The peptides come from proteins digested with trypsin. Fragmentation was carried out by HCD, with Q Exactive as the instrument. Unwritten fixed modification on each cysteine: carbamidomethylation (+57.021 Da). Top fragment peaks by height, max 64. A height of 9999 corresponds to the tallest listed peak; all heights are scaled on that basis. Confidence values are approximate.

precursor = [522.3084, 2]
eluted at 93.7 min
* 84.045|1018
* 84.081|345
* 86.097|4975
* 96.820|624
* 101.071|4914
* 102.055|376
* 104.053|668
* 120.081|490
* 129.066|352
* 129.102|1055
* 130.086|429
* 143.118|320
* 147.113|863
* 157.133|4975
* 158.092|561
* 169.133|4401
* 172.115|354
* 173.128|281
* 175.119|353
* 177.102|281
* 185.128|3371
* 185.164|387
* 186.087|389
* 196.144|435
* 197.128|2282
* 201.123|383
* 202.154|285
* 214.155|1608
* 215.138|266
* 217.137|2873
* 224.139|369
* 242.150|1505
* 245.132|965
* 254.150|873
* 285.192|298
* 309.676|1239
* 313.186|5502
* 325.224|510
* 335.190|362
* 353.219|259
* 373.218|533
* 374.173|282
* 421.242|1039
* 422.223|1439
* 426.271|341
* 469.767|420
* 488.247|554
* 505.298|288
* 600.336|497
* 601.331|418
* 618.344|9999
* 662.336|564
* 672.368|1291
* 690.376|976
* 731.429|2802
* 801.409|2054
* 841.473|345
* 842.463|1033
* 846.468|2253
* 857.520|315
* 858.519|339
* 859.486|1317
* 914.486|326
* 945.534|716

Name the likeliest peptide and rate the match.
{"ALQIPVSSTK": "secure"}

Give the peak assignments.
- 147.113: y1
- 335.190: y3
- 422.223: y4
- 618.344: y6
- 309.676: y6++
- 731.429: y7
- 859.486: y8
- 185.128: b2
- 313.186: b3
- 426.271: b4
- 129.102: y1-H2O
- 130.086: y1-NH3
- 600.336: y6-H2O
- 841.473: y8-H2O
- 842.463: y8-NH3
- 421.242: y8-H2O++
- 157.133: a2
- 285.192: a3
- 169.133: internal PV-CO
- 197.128: internal PV
- 214.155: internal LQ-CO
- 242.150: internal LQ
- 84.045: Imm-Q-NH3
- 84.081: Imm-K-NH3
- 86.097: Imm-L/I
- 101.071: Imm-Q
Further peaks fit a co-eluting peptide: MLEAIDTPR (2+), giving y1 175.119, b2 245.132, y3 373.218, b3 374.173, y4 488.247, y5 601.331, y6 672.368, y7 801.409, y8 914.486